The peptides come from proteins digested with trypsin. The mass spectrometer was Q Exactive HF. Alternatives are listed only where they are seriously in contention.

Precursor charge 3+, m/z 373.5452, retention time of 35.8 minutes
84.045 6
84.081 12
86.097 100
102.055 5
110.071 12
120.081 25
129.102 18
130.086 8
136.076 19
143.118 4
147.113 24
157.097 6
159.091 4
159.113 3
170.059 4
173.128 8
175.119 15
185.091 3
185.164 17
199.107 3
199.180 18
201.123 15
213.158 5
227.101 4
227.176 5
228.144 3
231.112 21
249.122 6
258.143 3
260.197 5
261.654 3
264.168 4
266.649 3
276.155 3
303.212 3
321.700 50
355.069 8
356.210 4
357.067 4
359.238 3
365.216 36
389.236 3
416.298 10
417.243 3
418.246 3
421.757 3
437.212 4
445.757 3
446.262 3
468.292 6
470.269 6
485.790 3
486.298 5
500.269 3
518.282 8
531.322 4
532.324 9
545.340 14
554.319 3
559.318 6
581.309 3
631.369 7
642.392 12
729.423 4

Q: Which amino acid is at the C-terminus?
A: Arginine [R].

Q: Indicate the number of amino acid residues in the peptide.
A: The peptide has 9 residues.

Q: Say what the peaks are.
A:
175.12 → y1
303.21 → y2
416.30 → y3
545.34 → y4
642.39 → y5
321.70 → y5++
729.42 → y6
365.22 → y6++
421.76 → y7++
264.17 → y4-H2O++
356.21 → y6-H2O++
102.06 → a1
249.12 → a2
157.10 → int. SP-CO
173.13 → int. IS-CO
185.09 → int. SP
199.11 → int. PE-CO
201.12 → int. IS
227.10 → int. PE
84.05 → immonium E-H2O
84.08 → immonium K-NH3
86.10 → immonium L/I
120.08 → immonium F

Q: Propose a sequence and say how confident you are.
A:
1. EFISPEIKR (confidence 0.99)